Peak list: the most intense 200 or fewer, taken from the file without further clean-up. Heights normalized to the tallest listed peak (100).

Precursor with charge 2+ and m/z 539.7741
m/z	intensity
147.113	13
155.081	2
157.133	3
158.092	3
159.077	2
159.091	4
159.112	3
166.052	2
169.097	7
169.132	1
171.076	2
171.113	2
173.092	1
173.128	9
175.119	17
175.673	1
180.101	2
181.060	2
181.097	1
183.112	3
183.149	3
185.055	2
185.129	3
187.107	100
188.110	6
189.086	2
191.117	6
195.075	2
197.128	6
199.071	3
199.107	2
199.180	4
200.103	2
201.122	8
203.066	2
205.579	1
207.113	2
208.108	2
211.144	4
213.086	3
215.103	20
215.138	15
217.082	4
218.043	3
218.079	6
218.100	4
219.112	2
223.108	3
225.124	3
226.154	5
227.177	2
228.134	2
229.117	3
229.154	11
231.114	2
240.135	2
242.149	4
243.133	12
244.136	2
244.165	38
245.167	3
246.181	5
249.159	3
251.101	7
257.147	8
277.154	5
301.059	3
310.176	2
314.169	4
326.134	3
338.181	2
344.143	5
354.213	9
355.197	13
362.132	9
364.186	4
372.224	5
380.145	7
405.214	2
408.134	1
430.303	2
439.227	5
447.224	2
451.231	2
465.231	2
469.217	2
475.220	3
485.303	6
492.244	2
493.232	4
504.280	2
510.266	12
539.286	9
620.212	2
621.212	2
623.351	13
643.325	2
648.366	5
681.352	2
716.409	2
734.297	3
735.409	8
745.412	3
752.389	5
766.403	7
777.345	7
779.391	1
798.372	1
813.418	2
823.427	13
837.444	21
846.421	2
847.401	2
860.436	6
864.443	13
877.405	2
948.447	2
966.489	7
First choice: DVESYLQPK, 99%
PTMs: none
Explained intensity: 42%
Bonds covered: 7 of 8
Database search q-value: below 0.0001
From protein: PIN2/TERF1-interacting telomerase inhibitor 1 (PINX1, Q96BK5)
Species: Homo sapiens
Residues the ladder does not order: D1-V2
Annotated peaks: a2+ (187.11), y2+ (244.17), b2+ (215.10), y7+ (864.44), y3-NH3+ (355.20), y1+ (147.11), y3-H2O+ (354.21), int ESY-H2O (362.13), y6+ (735.41), int ESY (380.15), y4+ (485.30), a2+ 13C (188.11), y2-H2O+ (226.15), y3+ (372.22), y5+ (648.37), b3+ (344.14), int SYL (364.19), b3-H2O+ (326.13), y2+ 13C (245.17), int YLQ (405.21), y7-H2O+ (846.42), int SYLQ (492.24)

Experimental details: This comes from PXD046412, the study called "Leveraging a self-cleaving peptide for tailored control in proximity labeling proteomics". Sample source (organism): Homo sapiens. Sample details: material: cells; extract: streptavidin pull-down of biotinylated proteins. The peptides come from proteins digested with trypsin. The data come from Q Exactive HF. Fragment m/z values are singly charged equivalents where a charge could be assigned, and as recorded otherwise.